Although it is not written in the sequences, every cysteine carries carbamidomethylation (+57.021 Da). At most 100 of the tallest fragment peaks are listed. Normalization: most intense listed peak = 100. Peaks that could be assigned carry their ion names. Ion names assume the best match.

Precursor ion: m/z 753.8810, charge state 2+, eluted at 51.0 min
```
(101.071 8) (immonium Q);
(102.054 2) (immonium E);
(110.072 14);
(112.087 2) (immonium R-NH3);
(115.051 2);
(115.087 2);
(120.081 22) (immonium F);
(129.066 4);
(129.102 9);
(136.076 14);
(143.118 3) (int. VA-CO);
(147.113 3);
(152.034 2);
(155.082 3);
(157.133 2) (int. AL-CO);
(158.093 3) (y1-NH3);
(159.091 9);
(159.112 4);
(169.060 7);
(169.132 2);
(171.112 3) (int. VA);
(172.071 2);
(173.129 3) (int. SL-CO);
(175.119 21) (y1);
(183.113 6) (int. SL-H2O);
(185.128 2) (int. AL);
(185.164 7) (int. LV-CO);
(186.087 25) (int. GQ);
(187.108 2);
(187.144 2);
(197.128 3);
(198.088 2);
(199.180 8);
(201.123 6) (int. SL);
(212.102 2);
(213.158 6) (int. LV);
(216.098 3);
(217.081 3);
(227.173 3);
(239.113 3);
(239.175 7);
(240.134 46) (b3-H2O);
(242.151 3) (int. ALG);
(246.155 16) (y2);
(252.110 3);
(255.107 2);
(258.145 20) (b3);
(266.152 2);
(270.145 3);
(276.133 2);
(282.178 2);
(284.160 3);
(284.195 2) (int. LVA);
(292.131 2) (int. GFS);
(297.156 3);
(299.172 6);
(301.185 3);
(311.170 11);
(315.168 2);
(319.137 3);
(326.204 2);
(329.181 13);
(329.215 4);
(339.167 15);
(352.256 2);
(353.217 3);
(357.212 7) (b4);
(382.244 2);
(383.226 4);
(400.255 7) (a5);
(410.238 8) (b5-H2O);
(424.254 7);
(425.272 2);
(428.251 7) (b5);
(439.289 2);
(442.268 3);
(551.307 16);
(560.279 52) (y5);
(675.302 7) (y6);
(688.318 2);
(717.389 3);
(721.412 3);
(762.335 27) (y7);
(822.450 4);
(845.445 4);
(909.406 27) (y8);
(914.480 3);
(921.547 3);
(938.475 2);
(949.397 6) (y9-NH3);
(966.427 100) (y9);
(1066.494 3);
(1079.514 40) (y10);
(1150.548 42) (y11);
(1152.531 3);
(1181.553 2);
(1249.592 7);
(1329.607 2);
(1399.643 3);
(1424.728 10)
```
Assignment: GSLVALGFSDGQEAR (prob. 0.99)
PTMs: none | Precursor mass error: +0.0 ppm | Matched intensity: 65% | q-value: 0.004 | Organism: Homo sapiens | Precursor neutral mass: 1505.747 Da

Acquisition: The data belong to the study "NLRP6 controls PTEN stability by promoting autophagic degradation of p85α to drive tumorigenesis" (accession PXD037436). The sample was prepared from Homo sapiens. Recorded for this sample: treatment: Flag-p85α plasmid transfection; extract: anti-Flag immunoprecipitation, SDS-PAGE in-gel digest. The digesting enzyme was trypsin. Instrument: Q Exactive, HCD.